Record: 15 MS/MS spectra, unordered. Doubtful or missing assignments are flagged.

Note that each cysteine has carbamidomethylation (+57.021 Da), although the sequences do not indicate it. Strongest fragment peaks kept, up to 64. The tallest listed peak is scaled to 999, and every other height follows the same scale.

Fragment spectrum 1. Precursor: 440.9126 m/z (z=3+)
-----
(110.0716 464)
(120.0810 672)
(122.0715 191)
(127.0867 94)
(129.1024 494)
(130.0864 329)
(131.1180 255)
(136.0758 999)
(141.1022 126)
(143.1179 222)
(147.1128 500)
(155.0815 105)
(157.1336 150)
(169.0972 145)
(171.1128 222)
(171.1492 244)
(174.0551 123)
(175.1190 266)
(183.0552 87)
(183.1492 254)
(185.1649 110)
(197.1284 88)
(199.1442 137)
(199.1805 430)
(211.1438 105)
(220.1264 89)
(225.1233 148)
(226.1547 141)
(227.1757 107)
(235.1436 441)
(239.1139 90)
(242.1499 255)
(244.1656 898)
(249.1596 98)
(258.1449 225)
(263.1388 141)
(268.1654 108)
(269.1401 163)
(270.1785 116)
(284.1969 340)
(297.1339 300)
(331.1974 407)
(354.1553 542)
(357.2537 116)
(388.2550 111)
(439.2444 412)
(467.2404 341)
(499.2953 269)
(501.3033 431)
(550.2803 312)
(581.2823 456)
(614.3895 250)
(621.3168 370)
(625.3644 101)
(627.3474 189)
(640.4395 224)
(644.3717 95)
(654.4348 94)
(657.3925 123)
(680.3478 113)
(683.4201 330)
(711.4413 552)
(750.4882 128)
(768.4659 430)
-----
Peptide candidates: not identified

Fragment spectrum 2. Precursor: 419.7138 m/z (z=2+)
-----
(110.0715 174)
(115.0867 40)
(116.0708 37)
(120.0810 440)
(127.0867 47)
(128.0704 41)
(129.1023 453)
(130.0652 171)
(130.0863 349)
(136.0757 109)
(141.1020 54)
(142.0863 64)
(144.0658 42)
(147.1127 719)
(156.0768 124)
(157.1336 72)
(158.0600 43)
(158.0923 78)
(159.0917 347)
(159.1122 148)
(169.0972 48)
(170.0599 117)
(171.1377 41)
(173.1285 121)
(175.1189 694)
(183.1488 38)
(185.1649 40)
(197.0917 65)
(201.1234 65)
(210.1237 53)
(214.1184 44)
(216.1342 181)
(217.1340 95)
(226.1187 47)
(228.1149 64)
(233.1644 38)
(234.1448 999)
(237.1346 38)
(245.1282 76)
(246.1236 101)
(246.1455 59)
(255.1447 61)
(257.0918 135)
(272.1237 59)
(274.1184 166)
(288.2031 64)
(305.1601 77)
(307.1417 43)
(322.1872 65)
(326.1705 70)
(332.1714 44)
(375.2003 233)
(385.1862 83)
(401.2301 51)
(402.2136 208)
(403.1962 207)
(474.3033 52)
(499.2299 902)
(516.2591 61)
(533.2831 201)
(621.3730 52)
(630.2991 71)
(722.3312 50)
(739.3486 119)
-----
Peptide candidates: no peptide assigned

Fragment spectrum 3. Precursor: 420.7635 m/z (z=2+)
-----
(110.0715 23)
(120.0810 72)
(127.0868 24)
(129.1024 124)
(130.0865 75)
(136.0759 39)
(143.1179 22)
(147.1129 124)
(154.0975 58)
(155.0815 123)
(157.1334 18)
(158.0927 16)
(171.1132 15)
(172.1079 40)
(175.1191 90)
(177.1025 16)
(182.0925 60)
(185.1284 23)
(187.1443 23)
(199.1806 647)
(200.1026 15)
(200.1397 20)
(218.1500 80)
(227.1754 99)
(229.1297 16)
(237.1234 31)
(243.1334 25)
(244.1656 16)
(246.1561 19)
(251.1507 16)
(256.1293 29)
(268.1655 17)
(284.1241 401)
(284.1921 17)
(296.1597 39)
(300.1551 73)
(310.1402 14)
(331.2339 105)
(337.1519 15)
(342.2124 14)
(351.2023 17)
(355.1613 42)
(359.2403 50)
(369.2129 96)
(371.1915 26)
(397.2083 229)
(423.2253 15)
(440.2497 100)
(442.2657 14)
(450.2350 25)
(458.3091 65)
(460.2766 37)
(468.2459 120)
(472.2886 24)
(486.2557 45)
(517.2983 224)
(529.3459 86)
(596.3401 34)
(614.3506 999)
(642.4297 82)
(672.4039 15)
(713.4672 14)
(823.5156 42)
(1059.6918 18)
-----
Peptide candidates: unidentified

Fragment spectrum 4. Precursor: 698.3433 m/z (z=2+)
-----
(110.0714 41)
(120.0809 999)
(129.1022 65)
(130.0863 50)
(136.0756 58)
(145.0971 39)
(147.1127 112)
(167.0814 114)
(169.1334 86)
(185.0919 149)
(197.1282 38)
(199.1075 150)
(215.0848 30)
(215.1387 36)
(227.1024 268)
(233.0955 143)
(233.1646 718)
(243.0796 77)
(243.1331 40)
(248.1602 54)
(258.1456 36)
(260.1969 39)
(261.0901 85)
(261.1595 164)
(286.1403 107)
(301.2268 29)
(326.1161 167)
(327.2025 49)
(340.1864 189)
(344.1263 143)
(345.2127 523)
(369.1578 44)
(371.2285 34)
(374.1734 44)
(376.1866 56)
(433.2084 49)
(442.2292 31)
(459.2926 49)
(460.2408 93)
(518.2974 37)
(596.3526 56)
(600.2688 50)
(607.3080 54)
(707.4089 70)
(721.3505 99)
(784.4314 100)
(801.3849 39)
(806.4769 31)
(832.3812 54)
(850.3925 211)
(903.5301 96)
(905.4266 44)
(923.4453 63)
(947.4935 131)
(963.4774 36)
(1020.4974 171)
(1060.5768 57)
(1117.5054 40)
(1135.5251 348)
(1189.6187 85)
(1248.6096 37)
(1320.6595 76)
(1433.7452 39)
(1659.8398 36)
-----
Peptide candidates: unassigned

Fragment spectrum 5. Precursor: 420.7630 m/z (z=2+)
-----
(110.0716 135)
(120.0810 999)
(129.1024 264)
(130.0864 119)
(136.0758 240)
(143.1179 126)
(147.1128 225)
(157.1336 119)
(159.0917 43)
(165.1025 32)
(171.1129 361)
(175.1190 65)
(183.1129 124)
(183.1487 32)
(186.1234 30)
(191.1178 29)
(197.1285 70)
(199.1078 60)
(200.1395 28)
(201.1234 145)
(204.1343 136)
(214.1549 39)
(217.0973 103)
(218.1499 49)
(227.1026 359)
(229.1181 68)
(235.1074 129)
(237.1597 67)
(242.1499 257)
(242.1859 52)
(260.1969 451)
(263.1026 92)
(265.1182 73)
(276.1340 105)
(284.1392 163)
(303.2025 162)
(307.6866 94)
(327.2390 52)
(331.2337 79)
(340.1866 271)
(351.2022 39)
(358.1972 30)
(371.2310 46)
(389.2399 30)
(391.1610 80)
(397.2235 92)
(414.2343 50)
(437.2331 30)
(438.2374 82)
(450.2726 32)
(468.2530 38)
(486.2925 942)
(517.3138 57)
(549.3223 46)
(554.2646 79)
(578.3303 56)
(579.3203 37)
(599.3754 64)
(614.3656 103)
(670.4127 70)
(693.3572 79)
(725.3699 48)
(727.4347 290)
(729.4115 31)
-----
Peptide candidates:
* LGAIPELK (confidence 99%)
Modified residues: none
Assigned peaks:
y1-H2O: 129.1024
y1-NH3: 130.0864
a2: 143.1179
y1: 147.1128
b2: 171.1129
a3: 214.1549
b3: 242.1499
y2-H2O: 242.1859
y2: 260.1969
int. IPE: 340.1866
y3-H2O: 371.2310
y3: 389.2399
y4: 486.2925
y5: 599.3754
y6: 670.4127
y7: 727.4347

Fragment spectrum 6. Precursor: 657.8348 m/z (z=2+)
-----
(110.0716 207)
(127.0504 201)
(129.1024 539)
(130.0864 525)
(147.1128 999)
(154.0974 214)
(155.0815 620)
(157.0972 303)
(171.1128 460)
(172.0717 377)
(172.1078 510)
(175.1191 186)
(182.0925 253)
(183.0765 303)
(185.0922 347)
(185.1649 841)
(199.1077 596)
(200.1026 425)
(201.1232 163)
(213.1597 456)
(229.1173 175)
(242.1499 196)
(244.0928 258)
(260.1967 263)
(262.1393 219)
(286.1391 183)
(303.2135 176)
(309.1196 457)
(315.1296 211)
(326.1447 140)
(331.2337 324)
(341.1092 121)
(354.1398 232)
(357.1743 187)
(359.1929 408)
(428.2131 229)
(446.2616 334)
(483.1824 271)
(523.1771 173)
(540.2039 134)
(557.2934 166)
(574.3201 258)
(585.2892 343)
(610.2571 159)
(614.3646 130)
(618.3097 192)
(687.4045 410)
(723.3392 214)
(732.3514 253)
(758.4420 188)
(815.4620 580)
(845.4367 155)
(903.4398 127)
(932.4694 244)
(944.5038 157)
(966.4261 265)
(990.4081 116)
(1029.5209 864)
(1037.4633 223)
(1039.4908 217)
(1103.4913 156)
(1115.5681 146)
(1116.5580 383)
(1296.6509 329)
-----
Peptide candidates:
* QAGNEGALQDAIK (confidence 99%)
Modified residues: none
Assigned peaks:
y1-H2O: 129.1024
y1-NH3: 130.0864
y1: 147.1128
a2: 172.1078
b2-H2O: 182.0925
b2-NH3: 183.0765
b2: 200.1026
int. GAL: 242.1499
y2: 260.1967
int. QDA: 315.1296
y3: 331.2337
b4-NH3: 354.1398
int. LQD: 357.1743
int. ALQD: 428.2131
y4: 446.2616
b5-NH3: 483.1824
b6-NH3: 540.2039
y5-NH3: 557.2934
y5: 574.3201
y12-NH3^2: 585.2892
b7-H2O: 610.2571
y6: 687.4045
b8-H2O: 723.3392
y7: 758.4420
y8: 815.4620
y9: 944.5038
b10-H2O: 966.4261
b11-H2O: 1037.4633
y11: 1115.5681

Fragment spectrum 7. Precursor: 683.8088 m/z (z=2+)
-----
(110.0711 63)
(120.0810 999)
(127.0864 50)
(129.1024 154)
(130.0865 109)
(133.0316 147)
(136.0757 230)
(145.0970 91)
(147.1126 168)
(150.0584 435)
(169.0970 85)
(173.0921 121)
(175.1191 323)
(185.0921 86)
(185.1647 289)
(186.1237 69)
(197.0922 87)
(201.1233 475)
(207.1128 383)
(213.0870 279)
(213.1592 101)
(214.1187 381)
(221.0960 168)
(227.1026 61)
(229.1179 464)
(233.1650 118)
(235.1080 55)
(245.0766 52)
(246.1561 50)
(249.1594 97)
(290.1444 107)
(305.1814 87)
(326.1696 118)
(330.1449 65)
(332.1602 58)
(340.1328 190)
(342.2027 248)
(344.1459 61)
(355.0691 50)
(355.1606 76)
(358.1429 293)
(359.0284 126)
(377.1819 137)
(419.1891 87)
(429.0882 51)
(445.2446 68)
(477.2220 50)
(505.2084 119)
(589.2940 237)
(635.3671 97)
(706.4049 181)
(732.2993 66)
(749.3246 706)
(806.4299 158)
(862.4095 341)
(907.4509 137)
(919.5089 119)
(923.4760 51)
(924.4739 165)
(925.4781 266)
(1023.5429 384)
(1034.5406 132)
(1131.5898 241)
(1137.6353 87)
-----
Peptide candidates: no reliable match

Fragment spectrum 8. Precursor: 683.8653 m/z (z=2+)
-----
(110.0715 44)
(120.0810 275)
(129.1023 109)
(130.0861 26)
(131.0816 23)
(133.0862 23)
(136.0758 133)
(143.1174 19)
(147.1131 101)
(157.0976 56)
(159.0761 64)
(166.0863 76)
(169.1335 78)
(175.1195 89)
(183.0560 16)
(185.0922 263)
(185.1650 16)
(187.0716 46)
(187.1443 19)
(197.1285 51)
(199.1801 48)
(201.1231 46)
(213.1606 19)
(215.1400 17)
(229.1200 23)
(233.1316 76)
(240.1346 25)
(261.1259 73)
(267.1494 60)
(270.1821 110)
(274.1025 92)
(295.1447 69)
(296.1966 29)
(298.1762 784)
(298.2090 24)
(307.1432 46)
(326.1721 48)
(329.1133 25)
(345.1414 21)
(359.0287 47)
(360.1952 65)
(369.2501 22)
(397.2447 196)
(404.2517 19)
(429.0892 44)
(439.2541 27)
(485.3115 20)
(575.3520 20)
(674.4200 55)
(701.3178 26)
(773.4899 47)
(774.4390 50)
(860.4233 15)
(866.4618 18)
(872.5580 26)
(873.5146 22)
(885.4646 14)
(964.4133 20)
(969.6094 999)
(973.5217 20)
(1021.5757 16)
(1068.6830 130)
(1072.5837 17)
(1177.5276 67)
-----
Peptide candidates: no confident match

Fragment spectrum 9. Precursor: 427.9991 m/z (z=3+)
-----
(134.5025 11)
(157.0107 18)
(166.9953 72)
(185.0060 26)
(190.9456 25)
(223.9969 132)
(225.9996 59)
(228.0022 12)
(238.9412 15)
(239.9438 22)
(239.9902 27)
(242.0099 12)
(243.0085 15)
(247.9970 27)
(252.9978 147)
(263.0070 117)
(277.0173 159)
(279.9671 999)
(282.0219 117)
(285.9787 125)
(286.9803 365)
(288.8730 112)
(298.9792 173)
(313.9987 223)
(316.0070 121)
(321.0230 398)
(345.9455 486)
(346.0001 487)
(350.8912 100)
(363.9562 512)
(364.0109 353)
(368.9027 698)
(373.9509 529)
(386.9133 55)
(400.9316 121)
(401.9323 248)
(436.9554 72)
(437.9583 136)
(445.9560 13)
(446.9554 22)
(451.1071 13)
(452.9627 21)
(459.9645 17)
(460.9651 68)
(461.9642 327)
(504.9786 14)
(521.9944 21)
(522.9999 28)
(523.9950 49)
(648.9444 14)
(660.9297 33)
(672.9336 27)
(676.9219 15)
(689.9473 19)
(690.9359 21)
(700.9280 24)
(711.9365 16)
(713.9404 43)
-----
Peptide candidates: none found

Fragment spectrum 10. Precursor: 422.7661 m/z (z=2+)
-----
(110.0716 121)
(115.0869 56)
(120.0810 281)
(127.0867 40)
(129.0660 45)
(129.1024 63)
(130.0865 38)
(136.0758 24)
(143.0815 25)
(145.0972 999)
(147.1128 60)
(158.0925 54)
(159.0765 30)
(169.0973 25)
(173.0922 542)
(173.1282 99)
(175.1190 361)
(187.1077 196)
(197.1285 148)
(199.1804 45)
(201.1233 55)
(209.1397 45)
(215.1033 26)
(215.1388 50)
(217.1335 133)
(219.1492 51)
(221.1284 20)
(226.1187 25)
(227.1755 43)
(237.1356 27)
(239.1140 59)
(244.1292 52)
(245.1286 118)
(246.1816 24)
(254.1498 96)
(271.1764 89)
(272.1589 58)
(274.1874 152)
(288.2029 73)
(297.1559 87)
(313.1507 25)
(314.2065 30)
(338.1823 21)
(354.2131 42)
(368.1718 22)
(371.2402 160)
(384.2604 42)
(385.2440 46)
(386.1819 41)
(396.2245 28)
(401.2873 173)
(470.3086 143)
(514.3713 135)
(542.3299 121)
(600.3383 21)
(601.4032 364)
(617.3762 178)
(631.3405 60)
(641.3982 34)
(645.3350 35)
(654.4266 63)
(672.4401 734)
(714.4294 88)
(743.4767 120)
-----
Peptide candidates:
* TAASIILR (confidence 98%)
Modified residues: none
Assigned peaks:
int. AA-CO: 115.0869
int. AA: 143.0815
a2: 145.0972
y1-NH3: 158.0925
int. AS: 159.0765
b2: 173.0922
int. SI-CO: 173.1282
y1: 175.1190
int. II-CO: 199.1804
int. SI: 201.1233
b3-H2O: 226.1187
int. II: 227.1755
b3: 244.1292
int. ASI-H2O: 254.1498
y2-NH3: 271.1764
int. ASI: 272.1589
y2: 288.2029
b4-H2O: 313.1507
int. SII: 314.2065
y3-NH3: 384.2604
int. ASII: 385.2440
y3: 401.2873
y4: 514.3713
y5: 601.4032
y6-H2O: 654.4266
y6: 672.4401
y7: 743.4767

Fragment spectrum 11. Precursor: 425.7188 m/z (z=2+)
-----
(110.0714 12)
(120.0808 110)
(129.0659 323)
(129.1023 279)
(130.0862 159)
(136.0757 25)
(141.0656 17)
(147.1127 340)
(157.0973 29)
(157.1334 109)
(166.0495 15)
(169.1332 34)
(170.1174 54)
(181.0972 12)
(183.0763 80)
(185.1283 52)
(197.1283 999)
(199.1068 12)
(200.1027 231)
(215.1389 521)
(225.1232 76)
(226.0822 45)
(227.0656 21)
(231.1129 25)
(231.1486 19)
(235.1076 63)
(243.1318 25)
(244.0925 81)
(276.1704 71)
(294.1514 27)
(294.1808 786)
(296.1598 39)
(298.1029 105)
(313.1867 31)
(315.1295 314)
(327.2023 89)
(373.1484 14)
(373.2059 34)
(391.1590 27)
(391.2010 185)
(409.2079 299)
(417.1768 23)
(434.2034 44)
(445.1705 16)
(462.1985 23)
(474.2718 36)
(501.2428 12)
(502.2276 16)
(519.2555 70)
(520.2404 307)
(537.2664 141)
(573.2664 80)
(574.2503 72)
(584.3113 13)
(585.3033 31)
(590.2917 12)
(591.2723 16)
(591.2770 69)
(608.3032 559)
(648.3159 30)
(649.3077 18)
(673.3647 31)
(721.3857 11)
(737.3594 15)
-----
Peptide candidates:
* EIAQDFK (confidence 98%)
Modified residues: none
Assigned peaks:
imm. F: 120.0808
y1-H2O: 129.1023
y1-NH3: 130.0862
y1: 147.1127
int. IA-CO: 157.1334
int. IA: 185.1283
int. AQ: 200.1027
a2: 215.1389
b2-H2O: 225.1232
b2: 243.1318
int. QD: 244.0925
y2-H2O: 276.1704
y2: 294.1808
b3-H2O: 296.1598
int. IAQ: 313.1867
int. AQD: 315.1295
int. QDF: 391.1590
y3-H2O: 391.2010
y3: 409.2079
int. AQDF: 462.1985
y4-H2O: 519.2555
y4-NH3: 520.2404
y4: 537.2664
y5-H2O: 590.2917
y5-NH3: 591.2770
y5: 608.3032
y6: 721.3857

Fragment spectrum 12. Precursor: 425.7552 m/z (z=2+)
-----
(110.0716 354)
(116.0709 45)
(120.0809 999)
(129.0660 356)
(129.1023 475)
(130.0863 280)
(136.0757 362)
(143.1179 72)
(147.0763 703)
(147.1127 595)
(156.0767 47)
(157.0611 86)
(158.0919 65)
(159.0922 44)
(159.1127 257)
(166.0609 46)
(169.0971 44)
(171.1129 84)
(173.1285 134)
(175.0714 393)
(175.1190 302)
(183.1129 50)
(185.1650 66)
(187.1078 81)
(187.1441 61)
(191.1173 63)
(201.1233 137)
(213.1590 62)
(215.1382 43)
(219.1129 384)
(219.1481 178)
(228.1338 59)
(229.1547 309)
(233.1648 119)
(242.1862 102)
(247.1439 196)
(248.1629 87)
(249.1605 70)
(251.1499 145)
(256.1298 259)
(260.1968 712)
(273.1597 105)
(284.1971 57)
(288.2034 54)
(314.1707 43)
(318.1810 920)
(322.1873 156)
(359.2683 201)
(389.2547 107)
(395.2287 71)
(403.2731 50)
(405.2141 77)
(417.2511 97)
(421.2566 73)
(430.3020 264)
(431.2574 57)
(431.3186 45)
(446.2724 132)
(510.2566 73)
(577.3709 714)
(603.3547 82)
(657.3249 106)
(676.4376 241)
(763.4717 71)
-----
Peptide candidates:
* SSVFAVLK (confidence 99%)
Modified residues: none
Assigned peaks:
imm. F: 120.0809
y1-H2O: 129.1023
y1-NH3: 130.0863
int. AV-CO: 143.1179
a2: 147.0763
y1: 147.1127
b2-H2O: 157.0611
int. SV-CO: 159.1127
int. SV-H2O: 169.0971
int. AV: 171.1129
b2: 175.0714
int. VL-CO: 185.1650
int. SV: 187.1078
int. FA-CO: 191.1173
int. VL: 213.1590
int. FA: 219.1129
int. VF-CO: 219.1481
y2-H2O: 242.1862
int. VF: 247.1439
b3-H2O: 256.1298
y2: 260.1968
int. AVL: 284.1971
int. VFA: 318.1810
y3: 359.2683
int. SVFA: 405.2141
int. VFAV: 417.2511
y4: 430.3020
y5: 577.3709
y6: 676.4376
y7: 763.4717

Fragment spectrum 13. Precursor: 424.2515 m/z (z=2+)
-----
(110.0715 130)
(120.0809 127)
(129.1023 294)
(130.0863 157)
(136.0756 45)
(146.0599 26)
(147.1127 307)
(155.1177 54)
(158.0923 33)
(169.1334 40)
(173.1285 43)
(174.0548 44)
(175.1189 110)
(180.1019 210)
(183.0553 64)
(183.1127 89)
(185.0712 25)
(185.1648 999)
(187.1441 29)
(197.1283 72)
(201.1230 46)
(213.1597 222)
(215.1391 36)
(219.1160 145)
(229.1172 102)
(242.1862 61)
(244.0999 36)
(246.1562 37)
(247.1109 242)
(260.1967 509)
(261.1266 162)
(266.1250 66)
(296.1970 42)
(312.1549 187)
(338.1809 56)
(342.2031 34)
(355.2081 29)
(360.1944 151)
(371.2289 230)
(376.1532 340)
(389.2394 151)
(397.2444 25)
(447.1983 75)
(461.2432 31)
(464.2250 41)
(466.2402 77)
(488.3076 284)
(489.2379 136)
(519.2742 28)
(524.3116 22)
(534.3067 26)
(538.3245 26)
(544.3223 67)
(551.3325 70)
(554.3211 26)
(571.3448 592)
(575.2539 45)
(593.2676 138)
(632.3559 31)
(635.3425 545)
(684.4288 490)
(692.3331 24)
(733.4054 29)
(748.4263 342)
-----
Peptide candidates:
* VLM(ox)VELK (confidence 60%)
* VIM(ox)VEIK (confidence 35%)
Leucine and isoleucine cannot be told apart here.
Assigned peaks, taking the likeliest candidate:
y1-H2O: 129.1023
y1-NH3: 130.0863
y1: 147.1127
a2: 185.1648
int. VE-CO: 201.1230
b2: 213.1597
int. M(ox)V-CO: 219.1160
int. VE: 229.1172
y2-H2O: 242.1862
int. M(ox)V: 247.1109
y2: 260.1967
int. LM(ox): 261.1266
b3-CH4SO: 296.1970
int. VEL: 342.2031
b3: 360.1944
y3-H2O: 371.2289
int. M(ox)VE: 376.1532
y3: 389.2394
y4: 488.3076
int. LM(ox)VE: 489.2379
b5-CH4SO: 524.3116
y5-CH4SO: 571.3448
y5: 635.3425
y6-CH4SO: 684.4288
y6: 748.4263

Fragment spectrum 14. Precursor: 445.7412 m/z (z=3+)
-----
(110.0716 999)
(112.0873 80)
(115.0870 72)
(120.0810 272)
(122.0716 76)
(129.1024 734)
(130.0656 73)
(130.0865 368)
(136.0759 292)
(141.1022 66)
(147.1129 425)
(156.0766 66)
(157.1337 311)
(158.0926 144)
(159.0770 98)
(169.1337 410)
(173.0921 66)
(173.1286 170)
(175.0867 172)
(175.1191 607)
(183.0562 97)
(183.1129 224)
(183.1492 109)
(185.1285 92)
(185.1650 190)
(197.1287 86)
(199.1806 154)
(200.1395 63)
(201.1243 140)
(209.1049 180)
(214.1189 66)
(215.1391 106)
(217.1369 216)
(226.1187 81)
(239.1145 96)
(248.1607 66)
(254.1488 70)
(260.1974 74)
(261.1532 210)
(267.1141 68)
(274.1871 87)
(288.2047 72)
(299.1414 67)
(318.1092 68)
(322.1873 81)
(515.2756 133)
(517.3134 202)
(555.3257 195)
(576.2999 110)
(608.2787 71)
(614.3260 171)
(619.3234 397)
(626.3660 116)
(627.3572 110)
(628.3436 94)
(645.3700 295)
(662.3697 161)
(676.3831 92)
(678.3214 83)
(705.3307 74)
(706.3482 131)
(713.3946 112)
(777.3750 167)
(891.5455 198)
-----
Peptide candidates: unknown

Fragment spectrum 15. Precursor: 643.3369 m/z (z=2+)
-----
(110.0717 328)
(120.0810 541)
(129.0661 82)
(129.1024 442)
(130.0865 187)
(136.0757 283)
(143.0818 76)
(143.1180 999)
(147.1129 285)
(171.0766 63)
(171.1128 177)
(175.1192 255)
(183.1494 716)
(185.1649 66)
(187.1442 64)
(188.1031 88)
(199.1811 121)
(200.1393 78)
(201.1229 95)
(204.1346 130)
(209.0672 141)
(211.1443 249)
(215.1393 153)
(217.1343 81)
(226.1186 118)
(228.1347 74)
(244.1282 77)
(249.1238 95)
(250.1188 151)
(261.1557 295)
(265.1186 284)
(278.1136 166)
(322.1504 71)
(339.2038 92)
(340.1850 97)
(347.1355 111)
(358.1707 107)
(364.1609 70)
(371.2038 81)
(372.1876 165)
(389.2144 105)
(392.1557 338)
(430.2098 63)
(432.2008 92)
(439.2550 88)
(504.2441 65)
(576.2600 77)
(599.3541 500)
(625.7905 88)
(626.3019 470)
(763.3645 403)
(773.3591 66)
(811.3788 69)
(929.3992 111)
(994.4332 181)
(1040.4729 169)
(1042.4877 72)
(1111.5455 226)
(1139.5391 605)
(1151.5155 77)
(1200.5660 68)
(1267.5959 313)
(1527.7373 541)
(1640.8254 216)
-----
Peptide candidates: no reliable match

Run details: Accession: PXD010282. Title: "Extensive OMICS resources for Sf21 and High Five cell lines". Organisms in this study: Spodoptera frugiperda and Trichoplusia ni. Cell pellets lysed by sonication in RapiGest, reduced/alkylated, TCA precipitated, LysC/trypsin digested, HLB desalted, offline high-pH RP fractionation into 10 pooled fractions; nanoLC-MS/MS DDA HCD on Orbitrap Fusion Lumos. The proteins underwent trypsin digestion. Note that fragments of known charge are reported as if singly charged.